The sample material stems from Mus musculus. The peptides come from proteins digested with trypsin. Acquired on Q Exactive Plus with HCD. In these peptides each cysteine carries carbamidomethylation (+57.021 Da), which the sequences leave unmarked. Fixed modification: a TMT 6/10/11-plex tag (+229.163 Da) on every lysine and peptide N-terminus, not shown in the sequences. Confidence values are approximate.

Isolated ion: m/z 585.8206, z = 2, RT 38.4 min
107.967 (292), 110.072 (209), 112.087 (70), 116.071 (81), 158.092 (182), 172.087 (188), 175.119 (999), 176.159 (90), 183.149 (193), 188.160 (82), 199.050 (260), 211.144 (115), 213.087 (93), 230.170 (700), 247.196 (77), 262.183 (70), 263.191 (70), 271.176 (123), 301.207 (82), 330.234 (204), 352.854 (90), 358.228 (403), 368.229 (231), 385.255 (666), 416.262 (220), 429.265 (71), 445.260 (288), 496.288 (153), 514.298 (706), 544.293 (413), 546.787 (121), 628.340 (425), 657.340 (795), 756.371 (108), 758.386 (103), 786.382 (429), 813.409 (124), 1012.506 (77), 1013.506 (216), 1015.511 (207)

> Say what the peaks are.
y1 at 175.119 | y3 at 385.255 | y4 at 514.298 | y7 at 813.409 | b1 at 358.228 | b2 at 445.260 | b4 at 657.340 | b5 at 786.382 | y1-NH3 at 158.092 | y2-NH3 at 271.176 | y3-NH3 at 368.229 | y4-H2O at 496.288 | a1 at 330.234 | a5 at 758.386 | internal-PL-CO at 183.149 | internal-PL at 211.144 | internal-PD at 213.087 | R-NH3 immonium at 112.087 | tag ion at 230.170

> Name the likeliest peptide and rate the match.
QSPDEPLR
Assignment confidence: probable

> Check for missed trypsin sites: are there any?
There are none.